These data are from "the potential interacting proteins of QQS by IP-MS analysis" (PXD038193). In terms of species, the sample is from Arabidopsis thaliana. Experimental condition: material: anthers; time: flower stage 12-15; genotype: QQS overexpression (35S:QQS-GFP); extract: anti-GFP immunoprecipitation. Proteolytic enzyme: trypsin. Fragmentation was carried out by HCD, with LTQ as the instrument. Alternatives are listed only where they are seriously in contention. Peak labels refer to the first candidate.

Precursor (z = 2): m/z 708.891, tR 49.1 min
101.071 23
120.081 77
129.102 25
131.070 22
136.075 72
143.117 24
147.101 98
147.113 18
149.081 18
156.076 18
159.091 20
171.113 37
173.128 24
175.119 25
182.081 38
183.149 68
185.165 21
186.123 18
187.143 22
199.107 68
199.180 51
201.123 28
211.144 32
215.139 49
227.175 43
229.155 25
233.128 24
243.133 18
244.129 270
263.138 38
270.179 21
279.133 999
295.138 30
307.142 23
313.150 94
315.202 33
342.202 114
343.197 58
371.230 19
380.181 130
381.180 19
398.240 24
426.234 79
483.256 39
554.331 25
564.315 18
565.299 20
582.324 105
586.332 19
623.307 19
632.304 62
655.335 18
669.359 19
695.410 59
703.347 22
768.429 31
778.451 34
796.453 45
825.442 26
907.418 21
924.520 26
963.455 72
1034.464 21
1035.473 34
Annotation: 182.081 is y1+, 279.133 is y2+, 380.181 is y3+, 244.129 is b3+, 343.197 is b4+, 655.335 is b7+, 768.429 is b8+, 825.442 is b9+, 924.520 is b10+, 315.202 is a4+, 143.117 is IG-CO internal, 171.113 is IG internal, 187.143 is IT-CO internal, 199.107 is TP internal, 215.139 is IT internal, 270.179 is IGV internal, 295.138 is PSQ-H2O internal, 313.150 is PSQ internal, 371.230 is GVIT internal, 398.240 is QIGV internal, 426.234 is PSQI internal, 483.256 is PSQIG internal, 582.324 is PSQIGV internal, 101.071 is imm Q, 136.075 is imm Y
Proposed sequence: SGVVPSQIGVITPY - 0.99
Share of listed intensity explained: 63% | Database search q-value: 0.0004 | Species: Arabidopsis thaliana | Order taken from the database: S1-V3, P5-Q7